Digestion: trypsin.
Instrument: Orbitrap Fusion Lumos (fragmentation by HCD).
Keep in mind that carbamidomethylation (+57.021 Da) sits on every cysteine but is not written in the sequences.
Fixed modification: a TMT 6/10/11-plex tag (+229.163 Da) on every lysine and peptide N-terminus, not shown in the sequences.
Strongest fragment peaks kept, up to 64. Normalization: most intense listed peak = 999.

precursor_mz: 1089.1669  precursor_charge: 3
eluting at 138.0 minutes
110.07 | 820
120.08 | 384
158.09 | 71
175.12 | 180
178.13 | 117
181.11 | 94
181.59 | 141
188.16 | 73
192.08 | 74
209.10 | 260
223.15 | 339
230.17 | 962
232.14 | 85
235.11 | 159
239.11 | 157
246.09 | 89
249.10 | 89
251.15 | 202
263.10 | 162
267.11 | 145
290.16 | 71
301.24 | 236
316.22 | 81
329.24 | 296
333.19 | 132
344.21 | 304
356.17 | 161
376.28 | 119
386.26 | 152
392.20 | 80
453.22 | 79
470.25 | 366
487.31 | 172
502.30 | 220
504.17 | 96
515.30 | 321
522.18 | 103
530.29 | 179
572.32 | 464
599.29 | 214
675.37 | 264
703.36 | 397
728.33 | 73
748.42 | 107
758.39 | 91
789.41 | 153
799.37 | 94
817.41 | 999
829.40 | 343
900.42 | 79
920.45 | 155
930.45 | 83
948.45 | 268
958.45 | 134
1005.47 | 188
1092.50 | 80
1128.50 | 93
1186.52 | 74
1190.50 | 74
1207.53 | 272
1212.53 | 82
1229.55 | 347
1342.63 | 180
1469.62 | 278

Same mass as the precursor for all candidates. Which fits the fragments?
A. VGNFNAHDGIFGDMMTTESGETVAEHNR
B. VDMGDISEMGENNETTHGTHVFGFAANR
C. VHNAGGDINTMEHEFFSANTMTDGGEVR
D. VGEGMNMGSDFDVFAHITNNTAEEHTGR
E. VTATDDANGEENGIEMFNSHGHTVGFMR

D, which is VGEGMNMGSDFDVFAHITNNTAEEHTGR.

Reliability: near certain, 99%
Peaks accounted for: [(175.12, "y1"), (232.14, "y2"), (333.19, "y3"), (470.25, "y4"), (599.29, "y5"), (728.33, "y6"), (799.37, "y7"), (900.42, "y8"), (1128.50, "y10"), (1229.55, "y11"), (1342.63, "y12"), (329.24, "b1"), (386.26, "b2"), (515.30, "b3"), (572.32, "b4"), (703.36, "b5"), (817.41, "b6"), (948.45, "b7"), (1005.47, "b8"), (1092.50, "b9"), (1207.53, "b10"), (1469.62, "b12"), (158.09, "y1-NH3"), (453.22, "y4-NH3"), (1212.53, "y11-NH3"), (1190.50, "b10-NH3"), (301.24, "a1"), (487.31, "a3"), (675.37, "a5"), (789.41, "a6"), (920.45, "a7"), (181.11, "AH-CO internal"), (209.10, "AH internal"), (223.15, "HI-CO internal"), (235.11, "DF-CO internal"), (239.11, "HT internal"), (246.09, "MN internal"), (249.10, "EH-H2O internal"), (251.15, "HI internal"), (263.10, "DF internal"), (267.11, "EH internal"), (356.17, "FAH internal"), (110.07, "imm. H"), (120.08, "imm. F"), (230.17, "whole tag")]